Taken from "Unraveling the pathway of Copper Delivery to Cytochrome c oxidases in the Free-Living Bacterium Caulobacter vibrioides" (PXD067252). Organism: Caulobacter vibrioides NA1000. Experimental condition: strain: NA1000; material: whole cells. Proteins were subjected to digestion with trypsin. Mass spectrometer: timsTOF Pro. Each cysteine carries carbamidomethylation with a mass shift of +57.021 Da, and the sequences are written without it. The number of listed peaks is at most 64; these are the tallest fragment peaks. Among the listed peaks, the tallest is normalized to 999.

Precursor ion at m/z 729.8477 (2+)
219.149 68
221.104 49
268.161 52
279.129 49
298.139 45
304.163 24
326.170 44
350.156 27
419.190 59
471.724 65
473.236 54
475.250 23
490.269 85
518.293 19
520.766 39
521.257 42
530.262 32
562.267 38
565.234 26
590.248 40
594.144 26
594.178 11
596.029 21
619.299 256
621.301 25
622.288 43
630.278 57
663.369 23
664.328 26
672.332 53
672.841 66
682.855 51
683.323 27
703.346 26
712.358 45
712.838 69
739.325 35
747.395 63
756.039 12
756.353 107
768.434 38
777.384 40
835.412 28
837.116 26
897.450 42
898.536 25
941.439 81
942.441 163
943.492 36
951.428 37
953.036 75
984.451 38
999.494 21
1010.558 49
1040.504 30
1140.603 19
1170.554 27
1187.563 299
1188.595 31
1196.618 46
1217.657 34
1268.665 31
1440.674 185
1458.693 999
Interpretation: DGVFVGQHGSWNR
Match confidence: 0.99
Molecular formula: C64H91N21O19 | Calculated monoisotopic mass: 1457.6800 Da | Precursor error: +0.6 ppm | Explained intensity: 49% | Bonds covered: 9 of 12 | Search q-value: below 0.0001 | Source protein: L-sorbosone dehydrogenase (CCNA_00817, A0A0H3C4N5) | Residues: 362-374 | Taxon: Caulobacter vibrioides | Stretches of unproven order: G2-V3, G6-Q7, N12-R13
Peaks accounted for:
- internal-GVF, 304.163
- b4, 419.190
- y3, 475.250
- y4, 562.267
- y5, 619.299
- y12++, 672.332
- b7, 703.346
- y6-NH3, 739.325
- y6, 756.353
- y8, 941.439
- b10, 984.451
- y9, 1040.504
- b11, 1170.554
- y10, 1187.563
- p, 1458.693